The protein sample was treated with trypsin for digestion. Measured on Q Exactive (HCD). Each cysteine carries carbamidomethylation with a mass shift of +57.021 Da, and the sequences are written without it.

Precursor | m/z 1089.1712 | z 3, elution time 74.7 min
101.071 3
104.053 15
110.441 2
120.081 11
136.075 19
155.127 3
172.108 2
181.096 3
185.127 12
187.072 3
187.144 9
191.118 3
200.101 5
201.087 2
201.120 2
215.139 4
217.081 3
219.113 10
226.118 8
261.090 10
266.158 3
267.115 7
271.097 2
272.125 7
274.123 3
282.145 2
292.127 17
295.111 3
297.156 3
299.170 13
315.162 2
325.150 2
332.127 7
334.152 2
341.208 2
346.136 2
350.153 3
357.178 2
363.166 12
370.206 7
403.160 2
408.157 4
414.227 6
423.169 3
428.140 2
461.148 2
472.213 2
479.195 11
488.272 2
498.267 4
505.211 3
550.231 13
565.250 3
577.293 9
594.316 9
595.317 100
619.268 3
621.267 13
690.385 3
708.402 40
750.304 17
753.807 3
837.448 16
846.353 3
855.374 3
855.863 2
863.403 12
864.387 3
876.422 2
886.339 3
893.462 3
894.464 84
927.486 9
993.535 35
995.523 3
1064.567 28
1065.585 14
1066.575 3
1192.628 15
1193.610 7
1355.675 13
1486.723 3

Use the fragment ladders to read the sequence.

Since the precursor at m/z 1089.1712 has charge 3+, its neutral mass is 3264.492 Da.

The y-ion series, read from the C-terminus, with a start of 19.018 (water plus a proton):
y1 185.127: +166.109 = R(+10.01)
y2 299.170: +114.043 = N
y3 370.206: +71.036 = A
y4 498.267: +128.061 = Q
y5 595.317: +97.050 = P
y6 708.402: +113.085 = L/I
y7 837.448: +129.046 = E
y8 894.464: +57.016 = G
y9 993.535: +99.071 = V
y10 1064.567: +71.032 = A
y11 1192.628: +128.061 = Q
y12 1355.675: +163.047 = Y
y13 1486.723: +131.048 = M
The gap from the last y ion to the whole peptide (MH+) is 1778.78, which corresponds to a stretch that the mass alone does not identify

We read the b series from the N-terminus, starting from a proton (1.007):
b2 219.113: +218.106 = a mass that would fit A + F
b3 350.153: +131.040 = M
b4 479.195: +129.042 = E
b5 550.231: +71.036 = A
b6 621.267: +71.036 = A
b7 750.304: +129.037 = E
b8 863.403: +113.099 = L/I

From b 863.403, y 1486.723 and the neutral mass: 916.38 = a stretch that the mass alone does not identify

Reading, N- to C-terminus: <218.106>MEAAEL<916.38>MYQAVGELPQANR[Label:13C(6)15N(4)] (unresolved stretches are given as masses). Read L as L or I.

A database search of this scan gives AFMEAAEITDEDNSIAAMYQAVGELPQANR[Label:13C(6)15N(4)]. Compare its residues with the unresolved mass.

- AF: calculated 218.106, observed 218.106
- TDEDNSIAA: calculated 916.377, observed 916.38
Its calculated mass is 3264.494 Da, and the precursor gives 3264.492.

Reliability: 99%
Peak labels: Q immonium 101.071; M immonium 104.053; F immonium 120.081; Y immonium 136.075; QA-CO internal 172.108; y1 185.127; GE internal 187.072; IT-CO internal 187.144; a2 191.118; QA internal 200.101; EA internal 201.087; IT internal 215.139; TD internal 217.081; b2 219.113; PQ internal 226.118; ME internal 261.090; MY-CO internal 267.115; EAA internal 272.125; AAM internal 274.123; y2-NH3 282.145; YQ internal 292.127; MY internal 295.111; PQA internal 297.156; y2 299.170; MEA internal 332.127; b3 350.153; AVGE internal 357.178; YQA internal 363.166; y3 370.206; MEAA internal 403.160; FME internal 408.157; MYQ internal 423.169; TDED internal 461.148; b4 479.195; y4 498.267; b5 550.231; y5 595.317; b6 621.267; y6 708.402; b7 750.304; y7 837.448; b8 863.403; y8 894.464; y9 993.535; y10 1064.567; y11 1192.628; y12 1355.675; y13 1486.723